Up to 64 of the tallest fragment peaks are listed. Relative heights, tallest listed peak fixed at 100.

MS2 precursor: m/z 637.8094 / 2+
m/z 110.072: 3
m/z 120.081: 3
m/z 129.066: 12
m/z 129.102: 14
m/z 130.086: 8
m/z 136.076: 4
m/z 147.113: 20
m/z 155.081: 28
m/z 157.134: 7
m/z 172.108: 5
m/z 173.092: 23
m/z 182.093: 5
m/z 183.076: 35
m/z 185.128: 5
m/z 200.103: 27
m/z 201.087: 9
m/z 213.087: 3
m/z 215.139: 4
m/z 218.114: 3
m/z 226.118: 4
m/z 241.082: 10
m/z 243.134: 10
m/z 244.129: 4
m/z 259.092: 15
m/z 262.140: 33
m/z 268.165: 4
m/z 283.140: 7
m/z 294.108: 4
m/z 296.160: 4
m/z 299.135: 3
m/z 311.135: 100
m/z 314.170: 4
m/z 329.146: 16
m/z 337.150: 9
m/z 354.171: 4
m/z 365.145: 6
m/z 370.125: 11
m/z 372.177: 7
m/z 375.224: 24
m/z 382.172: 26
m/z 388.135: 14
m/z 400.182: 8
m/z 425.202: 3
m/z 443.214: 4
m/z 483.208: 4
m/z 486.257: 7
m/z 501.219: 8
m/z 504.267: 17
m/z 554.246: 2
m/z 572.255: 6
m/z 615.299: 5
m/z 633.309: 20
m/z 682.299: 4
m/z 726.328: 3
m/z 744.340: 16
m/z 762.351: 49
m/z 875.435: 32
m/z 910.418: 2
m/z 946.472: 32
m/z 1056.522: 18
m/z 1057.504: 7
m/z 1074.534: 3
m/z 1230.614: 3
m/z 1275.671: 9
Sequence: EAQAIEEELDK 0.99
Modifications: none
Calculated monoisotopic mass: 1273.6038 Da
Precursor error: +0.4 ppm
Bond coverage: 9 of 10
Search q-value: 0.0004
Annotation: y1-18 (129.10); y1-17 (130.09); y1 (147.11); internal AI-28 (157.13); internal AQ-28 (172.11); a2 (173.09); b2-18 (183.08); internal AI (185.13); internal AQ (200.10); b2 (201.09); internal IE-28 (215.14); internal EE-18 (241.08); internal IE (243.13); y2-18 (244.13); internal EE (259.09); y2 (262.14); internal AIE-18 (296.16); b3-18 (311.14); internal AIE (314.17); b3 (329.15); internal EEE-18 (370.13); internal IEE (372.18); y3 (375.22); b4-18 (382.17); internal EEE (388.14); b4 (400.18); internal AIEE (443.21); y4-18 (486.26); internal IEEE (501.22); y4 (504.27); y5-18 (615.30); y5 (633.31); y6-18 (744.34); y6 (762.35); y7 (875.44); y8 (946.47); y9-18 (1056.52); y9-17 (1057.50); y9 (1074.53)

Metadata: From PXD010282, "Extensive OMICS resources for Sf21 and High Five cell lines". Species listed for the study: Spodoptera frugiperda and Trichoplusia ni. Recorded for this sample: strain: Sf21; material: cells; extract: tryptic peptides, high pH reversed-phase prefractionated; method: MaxQuant Andromeda peak list, HCD FTMS. Proteolysis was carried out with trypsin. Fragments with a clear isotope pattern were recalculated as singly charged ions.